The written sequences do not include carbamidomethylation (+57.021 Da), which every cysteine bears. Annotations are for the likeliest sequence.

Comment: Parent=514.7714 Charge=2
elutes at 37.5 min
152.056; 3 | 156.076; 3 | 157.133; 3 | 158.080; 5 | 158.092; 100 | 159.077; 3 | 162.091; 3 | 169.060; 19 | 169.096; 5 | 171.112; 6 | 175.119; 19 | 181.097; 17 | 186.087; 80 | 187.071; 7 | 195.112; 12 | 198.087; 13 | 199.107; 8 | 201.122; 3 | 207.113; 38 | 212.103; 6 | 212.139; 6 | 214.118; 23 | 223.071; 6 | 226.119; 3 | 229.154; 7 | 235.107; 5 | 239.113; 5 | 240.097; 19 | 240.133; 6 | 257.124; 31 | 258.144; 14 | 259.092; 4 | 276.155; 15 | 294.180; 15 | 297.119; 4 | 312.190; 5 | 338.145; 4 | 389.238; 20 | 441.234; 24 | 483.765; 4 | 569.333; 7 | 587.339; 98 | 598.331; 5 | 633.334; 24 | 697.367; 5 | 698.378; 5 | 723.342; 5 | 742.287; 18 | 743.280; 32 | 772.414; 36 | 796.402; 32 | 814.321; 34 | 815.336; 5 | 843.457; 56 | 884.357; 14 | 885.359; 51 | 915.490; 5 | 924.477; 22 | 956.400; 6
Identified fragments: 158.092 a(2), 169.060 b(2)-NH3, 171.112 internal-PT-CO, 181.097 internal-PT-H2O, 186.087 b(2), 199.107 internal-PT, 226.119 internal-QP, 239.113 b(3)-H2O, 240.097 b(3)-NH3, 257.124 b(3), 258.144 y(2)-H2O, 276.155 y(2), 294.180 internal-PTL-H2O, 297.119 b(4)-NH3, 312.190 internal-PTL, 389.238 y(3), 441.234 internal-PTLE, 569.333 y(5)-H2O, 587.339 y(5), 772.414 y(7), 843.457 y(8)
Leading candidate: NAAGQPTLEK (confident)
Modified residues: none; Chemical formula: C43H73N13O16; Theoretical neutral mass: 1027.5298 Da; Matched intensity: 56%; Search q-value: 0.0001; Source protein: ABC transporter, ATP binding/permease protein (SPO0110, Q5LWQ5); Position in protein: 231-240; Measured neutral mass: 1027.528 Da; Stretches of unproven order: N1-A2, G4-Q5, P6-T7, E9-K10

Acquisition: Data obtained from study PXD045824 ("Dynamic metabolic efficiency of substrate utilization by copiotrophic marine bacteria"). The study covers Alteromonas macleodii and Ruegeria pomeroyi DSS-3. Experimental condition: strain: DSS-3; material: cells; medium: acetate. The digest was prepared with trypsin. Run on Orbitrap Fusion.